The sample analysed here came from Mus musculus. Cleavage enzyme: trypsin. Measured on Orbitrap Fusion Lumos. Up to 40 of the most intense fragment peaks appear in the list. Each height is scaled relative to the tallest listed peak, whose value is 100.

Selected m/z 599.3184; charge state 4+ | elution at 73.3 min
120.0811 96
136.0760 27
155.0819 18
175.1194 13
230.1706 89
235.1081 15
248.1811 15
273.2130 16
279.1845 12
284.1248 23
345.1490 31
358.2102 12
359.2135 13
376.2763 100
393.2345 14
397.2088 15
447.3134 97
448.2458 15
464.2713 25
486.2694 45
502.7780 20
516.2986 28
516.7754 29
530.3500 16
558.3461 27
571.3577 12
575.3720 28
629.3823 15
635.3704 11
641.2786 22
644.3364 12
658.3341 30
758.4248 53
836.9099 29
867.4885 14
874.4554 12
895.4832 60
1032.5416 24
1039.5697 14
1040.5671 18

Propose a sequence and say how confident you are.
(tmt)-ATNIEHHPGELEDFQAK(tmt) [confident, 99%]

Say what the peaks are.
376.2763 y1; 447.3134 y2; 120.0811 imm. F; 230.1706 intact tag; 895.4832 b6; 758.4248 b5; 658.3341 b10++; 516.7754 b7++; 836.9099 b13++; 516.2986 b3; 575.3720 y3; 558.3461 y3-NH3; 1032.5416 b7; 284.1248 int PGE; 641.2786 int PGELED; 155.0819 int PG; 273.2130 a1; 397.2088 int PGEL; 448.2458 b6++; 629.3823 b4; 867.4885 a6